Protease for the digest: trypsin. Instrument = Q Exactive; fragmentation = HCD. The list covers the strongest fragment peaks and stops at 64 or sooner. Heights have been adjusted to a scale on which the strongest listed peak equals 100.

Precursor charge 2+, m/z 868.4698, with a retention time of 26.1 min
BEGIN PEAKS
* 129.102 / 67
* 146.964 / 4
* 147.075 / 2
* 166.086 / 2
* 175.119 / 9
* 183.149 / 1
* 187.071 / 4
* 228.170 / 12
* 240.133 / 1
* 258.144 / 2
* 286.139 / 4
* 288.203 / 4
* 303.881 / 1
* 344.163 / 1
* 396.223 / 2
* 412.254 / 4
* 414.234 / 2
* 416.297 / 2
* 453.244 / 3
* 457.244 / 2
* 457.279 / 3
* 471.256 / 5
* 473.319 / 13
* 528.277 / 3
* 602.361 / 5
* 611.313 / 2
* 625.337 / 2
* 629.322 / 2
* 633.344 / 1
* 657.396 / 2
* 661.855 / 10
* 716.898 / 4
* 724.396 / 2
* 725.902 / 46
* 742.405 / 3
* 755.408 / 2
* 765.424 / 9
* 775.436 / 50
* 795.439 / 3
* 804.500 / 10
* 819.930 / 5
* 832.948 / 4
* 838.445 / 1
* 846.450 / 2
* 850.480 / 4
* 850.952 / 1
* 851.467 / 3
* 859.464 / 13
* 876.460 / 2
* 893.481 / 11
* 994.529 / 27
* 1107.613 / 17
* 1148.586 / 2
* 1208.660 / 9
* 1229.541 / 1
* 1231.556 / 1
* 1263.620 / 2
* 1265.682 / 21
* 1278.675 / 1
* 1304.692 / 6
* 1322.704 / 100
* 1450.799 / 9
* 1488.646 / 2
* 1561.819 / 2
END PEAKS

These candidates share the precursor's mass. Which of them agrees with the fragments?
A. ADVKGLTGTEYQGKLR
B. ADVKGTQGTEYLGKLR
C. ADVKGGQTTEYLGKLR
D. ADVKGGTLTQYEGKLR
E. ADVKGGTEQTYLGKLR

D
Compare the matched b and y ions: 21 for A, 18 for B, 20 for C, 27 for D and 22 for E.

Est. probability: 0.99
Identified fragments:
1322.70  y12
775.44  y14++
725.90  y13++
994.53  y8
1265.68  y11
1107.61  y9
473.32  y4
859.46  precursor-H2O++
228.17  VK internal
893.48  y7
661.86  y12++
765.42  y6
175.12  y1
1450.80  y13
1208.66  y10
1304.69  y12-H2O
602.36  y5
471.26  b5
716.90  y13-H2O++
286.14  b3
288.20  y2
832.95  y15++
187.07  b2
528.28  b6
453.24  b5-H2O
742.41  b8
1263.62  b12
414.23  b4
611.31  b7-H2O
629.32  b7
724.40  b8-H2O
258.14  a3
876.46  y7-NH3
416.30  y3
1561.82  b15
396.22  b4-H2O
633.34  y11++